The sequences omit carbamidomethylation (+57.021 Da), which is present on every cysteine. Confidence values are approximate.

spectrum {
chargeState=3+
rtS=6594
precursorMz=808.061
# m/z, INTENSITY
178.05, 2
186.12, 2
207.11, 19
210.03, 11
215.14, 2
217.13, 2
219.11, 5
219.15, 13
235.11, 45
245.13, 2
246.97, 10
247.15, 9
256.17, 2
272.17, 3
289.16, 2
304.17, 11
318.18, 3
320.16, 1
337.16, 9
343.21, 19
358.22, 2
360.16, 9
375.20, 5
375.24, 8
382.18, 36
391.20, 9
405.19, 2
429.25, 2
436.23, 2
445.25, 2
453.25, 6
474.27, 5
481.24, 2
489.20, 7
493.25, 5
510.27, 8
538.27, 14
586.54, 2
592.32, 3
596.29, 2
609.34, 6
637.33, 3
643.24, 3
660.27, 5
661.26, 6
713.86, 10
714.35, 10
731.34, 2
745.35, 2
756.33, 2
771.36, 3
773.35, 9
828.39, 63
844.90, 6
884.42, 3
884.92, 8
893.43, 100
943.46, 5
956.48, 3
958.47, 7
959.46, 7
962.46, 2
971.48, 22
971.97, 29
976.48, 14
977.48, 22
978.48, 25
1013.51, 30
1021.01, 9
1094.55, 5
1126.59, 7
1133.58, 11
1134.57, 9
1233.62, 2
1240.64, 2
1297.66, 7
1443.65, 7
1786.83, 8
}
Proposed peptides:
1. YAFVGVPFDEGNIGKPGSEDAPR - confident, 99%
Modifications: none; Calculated monoisotopic mass: 2421.1601 Da; Bonds covered: 17 of 22; Order taken from the database: Y1-A2, G17-D20, P22-R23
Peak labels: 186.12 internal GK, 207.11 a2+, 217.13 internal PF-CO, 219.11 internal AF, 219.15 internal FV-CO, 235.11 b2+, 245.13 internal PF, 247.15 internal FV, 256.17 internal VGV, 272.17 y2+, 304.17 internal FVG, 318.18 internal AFV, 343.21 y3+, 360.16 internal PFD, 375.20 internal AFVG, 382.18 b3+, 453.25 a4+, 481.24 b4+, 489.20 internal PFDE, 510.27 a5+, 538.27 b5+, 609.34 a6+, 637.33 b6+, 660.27 internal PFDEGN, 713.86 y14++, 714.35 y14++ isotope, 731.34 y7+, 771.36 y15++, 828.39 y8+, 844.90 y16++, 884.42 y17-H2O++, 884.92 y17-NH3++, 893.43 y17++, 956.48 y9+, 962.46 y19-H2O++, 971.48 y19++, 971.97 y19++ isotope, 978.48 b9-H2O+, 1013.51 y10+, 1021.01 y20++, 1094.55 y21++, 1126.59 y11+, 1240.64 y12+, 1297.66 y13+

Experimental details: The digest was prepared with trypsin. The measurements were made on Q Exactive.